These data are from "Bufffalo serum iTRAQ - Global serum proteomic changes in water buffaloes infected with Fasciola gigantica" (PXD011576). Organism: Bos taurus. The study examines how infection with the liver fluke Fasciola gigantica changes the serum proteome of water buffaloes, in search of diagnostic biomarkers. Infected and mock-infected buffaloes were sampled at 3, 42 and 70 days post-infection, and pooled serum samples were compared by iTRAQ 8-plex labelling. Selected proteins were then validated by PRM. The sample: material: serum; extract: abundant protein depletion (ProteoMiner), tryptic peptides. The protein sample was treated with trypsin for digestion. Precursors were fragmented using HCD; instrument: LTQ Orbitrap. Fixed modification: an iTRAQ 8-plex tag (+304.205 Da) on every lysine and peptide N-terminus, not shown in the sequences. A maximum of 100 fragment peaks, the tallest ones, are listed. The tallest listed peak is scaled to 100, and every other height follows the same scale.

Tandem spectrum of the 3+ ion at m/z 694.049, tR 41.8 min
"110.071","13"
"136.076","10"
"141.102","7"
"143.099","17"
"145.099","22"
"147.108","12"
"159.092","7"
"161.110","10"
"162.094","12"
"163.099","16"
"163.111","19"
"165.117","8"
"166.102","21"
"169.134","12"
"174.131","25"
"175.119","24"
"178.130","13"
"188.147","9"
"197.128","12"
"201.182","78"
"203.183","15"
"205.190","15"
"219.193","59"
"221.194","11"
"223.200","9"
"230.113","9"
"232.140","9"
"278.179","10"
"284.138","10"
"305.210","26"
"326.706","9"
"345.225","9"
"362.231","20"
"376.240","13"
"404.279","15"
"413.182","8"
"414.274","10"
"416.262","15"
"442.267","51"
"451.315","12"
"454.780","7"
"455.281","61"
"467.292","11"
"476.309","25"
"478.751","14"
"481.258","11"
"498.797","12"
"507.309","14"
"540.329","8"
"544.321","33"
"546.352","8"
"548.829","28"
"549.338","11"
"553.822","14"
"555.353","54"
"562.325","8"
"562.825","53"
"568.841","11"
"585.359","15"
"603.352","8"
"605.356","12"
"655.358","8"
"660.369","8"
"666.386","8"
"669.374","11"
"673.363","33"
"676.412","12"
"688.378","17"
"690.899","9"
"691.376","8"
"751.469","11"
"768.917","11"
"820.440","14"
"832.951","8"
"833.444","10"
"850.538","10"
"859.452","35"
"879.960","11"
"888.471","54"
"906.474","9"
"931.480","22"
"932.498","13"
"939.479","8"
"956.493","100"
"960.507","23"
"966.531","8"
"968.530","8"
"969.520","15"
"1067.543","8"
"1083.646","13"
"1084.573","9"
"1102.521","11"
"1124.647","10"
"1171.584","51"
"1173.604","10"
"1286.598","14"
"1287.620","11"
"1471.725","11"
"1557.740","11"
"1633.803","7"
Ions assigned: [(159.09, "imm W"), (175.12, "y1"), (232.14, "y2"), (305.21, "whole tag"), (345.23, "y3"), (362.23, "b1"), (413.18, "int(PWE)"), (416.26, "y4"), (455.28, "b3++"), (478.75, "y8++"), (498.80, "b4++"), (544.32, "y5"), (553.82, "b5-H2O++"), (562.83, "b5++"), (655.36, "y6-H2O"), (673.36, "y6"), (688.38, "precursor-NH3+++"), (768.92, "b8++"), (832.95, "b9++"), (859.45, "y7"), (939.48, "y8-NH3"), (956.49, "y8"), (1067.54, "y9-NH3"), (1084.57, "y9"), (1124.65, "b5"), (1171.58, "y10"), (1286.60, "y11")]
Top candidate: GKDSQPWEQALGR
Probability correct: 0.99
Alternative assignments: none
Modified residues: only the fixed ones | Molecular formula: C77[13C]14H146N26[15N]2O27 | Share of listed intensity explained: 35% | Backbone bonds with an ion: 12 of 12 | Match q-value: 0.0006 | Taxon: Bos taurus | Measured neutral mass: 2079.125 Da | Order not fixed by the main ion series: none